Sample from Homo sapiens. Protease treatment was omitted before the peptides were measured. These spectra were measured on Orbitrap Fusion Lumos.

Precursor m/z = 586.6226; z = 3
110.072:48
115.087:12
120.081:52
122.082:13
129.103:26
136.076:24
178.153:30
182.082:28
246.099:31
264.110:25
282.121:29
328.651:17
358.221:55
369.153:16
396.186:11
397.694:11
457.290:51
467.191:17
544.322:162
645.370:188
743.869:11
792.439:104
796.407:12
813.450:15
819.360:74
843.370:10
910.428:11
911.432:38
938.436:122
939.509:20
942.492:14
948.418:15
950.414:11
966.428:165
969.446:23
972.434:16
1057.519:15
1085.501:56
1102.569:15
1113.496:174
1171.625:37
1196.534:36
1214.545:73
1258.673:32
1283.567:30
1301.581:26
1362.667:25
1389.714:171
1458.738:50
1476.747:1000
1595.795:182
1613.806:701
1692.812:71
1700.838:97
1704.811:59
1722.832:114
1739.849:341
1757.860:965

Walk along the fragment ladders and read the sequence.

With m/z 586.6226 and charge 3+, the precursor has a neutral mass of 1756.846 Da.

y-ion series, C-terminus onward, starting at 19.018 (water plus a proton):
y1 115.087: +96.069 = P with the terminal -0.98
y3 358.221: +243.134 = a gap that fits D + K, or R + S (order open)
y4 457.290: +99.069 = V
y5 544.322: +87.032 = S
y6 645.370: +101.048 = T
y7 792.439: +147.069 = F
y8 939.509: +147.070 = F
y9 1102.569: +163.060 = Y
y10 1258.673: +156.104 = R
y11 1389.714: +131.041 = M
y12 1476.747: +87.033 = S
y13 1613.806: +137.059 = H
y14 1700.838: +87.032 = S
From the final y ion to the full peptide (MH+): 57.02 = G

The b series goes from the N-terminus, and its starting value is a proton (1.007):
b(n) 282.121: +281.114 = residues left unassigned
b(n) 369.153: +87.032 = S
b(n) 819.360: +450.207 = residues left unassigned
b(n) 966.428: +147.068 = F
b(n) 1113.496: +147.068 = F
b(n) 1214.545: +101.049 = T
b(n) 1301.581: +87.036 = S

Together the steps give GSHSMRYFFTSV{243.134}P-[-0.9840], with each open stretch written as its mass.

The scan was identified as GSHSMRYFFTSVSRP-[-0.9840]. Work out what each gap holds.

243.134 = SR (calculated 243.133)
Calculated mass 1756.847 Da; observed 1756.846 Da.

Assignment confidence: near certain
Peaks accounted for:
mz,ion
110.072,immonium H
115.087,y1
120.081,immonium F
136.076,immonium Y
264.110,b3-18
282.121,b3
328.651,b6^2+
358.221,y3
369.153,b4
457.290,y4
544.322,y5
645.370,y6
792.439,y7
819.360,b7
938.436,a8
939.509,y8
948.418,b8-18
966.428,b8
1085.501,a9
1102.569,y9
1113.496,b9
1196.534,b10-18
1214.545,b10
1258.673,y10
1283.567,b11-18
1301.581,b11
1389.714,y11
1458.738,y12-18
1476.747,y12
1595.795,y13-18
1613.806,y13
1700.838,y14
1757.860,prec